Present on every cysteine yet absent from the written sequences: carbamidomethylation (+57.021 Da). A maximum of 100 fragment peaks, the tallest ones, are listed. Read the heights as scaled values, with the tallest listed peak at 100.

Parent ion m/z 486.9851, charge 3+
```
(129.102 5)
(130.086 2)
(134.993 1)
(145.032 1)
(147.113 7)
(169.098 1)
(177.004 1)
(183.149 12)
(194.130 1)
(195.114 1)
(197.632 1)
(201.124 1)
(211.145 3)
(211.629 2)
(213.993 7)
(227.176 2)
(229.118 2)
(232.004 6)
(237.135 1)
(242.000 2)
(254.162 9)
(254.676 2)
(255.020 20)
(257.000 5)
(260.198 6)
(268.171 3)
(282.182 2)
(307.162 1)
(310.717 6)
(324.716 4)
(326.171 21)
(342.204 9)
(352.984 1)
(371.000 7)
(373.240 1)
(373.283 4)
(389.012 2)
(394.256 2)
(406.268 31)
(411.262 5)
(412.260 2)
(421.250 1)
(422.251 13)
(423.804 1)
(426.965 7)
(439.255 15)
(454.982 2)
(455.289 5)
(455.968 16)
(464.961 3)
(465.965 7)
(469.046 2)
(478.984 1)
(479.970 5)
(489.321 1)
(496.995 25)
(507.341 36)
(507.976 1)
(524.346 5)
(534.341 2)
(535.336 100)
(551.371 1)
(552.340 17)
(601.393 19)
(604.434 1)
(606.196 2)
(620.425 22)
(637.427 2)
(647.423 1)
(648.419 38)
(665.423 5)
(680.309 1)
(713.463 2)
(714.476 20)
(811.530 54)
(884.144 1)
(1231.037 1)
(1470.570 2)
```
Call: PRPALLPLDLLLK 0.99
PTMs: none; Elemental formula: C70H123N17O16; Share of listed intensity explained: 74%; Bonds covered: 9 of 12; Source protein: Serine/threonine-protein kinase Nek10 (NEK10, Q6ZWH5); Position in protein: 954-966; Measured neutral mass: 1457.933 Da; Order not fixed by the main ion series: P1-R2, P3-A4, D9-L10
Ion assignments:
  535.336 b5
  811.530 y7
  648.419 b6
  507.341 a5
  406.268 y7^2
  620.425 a6
  326.171 internal-PLD
  714.476 y6
  601.393 y5
  552.340 internal-PLDLL
  439.255 internal-LPLD
  422.251 b4
  183.149 internal-LP-CO
  342.204 internal-LDL
  254.162 b2
  147.113 y1
  260.198 y2
  665.423 internal-PLDLLL
  129.102 y1-H2O
  455.289 internal-LDLL
  373.283 y3
  324.716 b6^2
  211.145 internal-LP
  268.171 b5^2
  130.086 y1-NH3
  229.118 internal-LD
  394.256 a4
  282.182 internal-PAL
  211.629 b4^2
  227.176 internal-LL
  373.240 b7^2
  201.124 internal-LD-CO
  169.098 internal-PA
  237.135 b2-NH3

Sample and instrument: In terms of species, the sample is from Homo sapiens. The peptides come from proteins digested with trypsin. Fragmentation was done with HCD.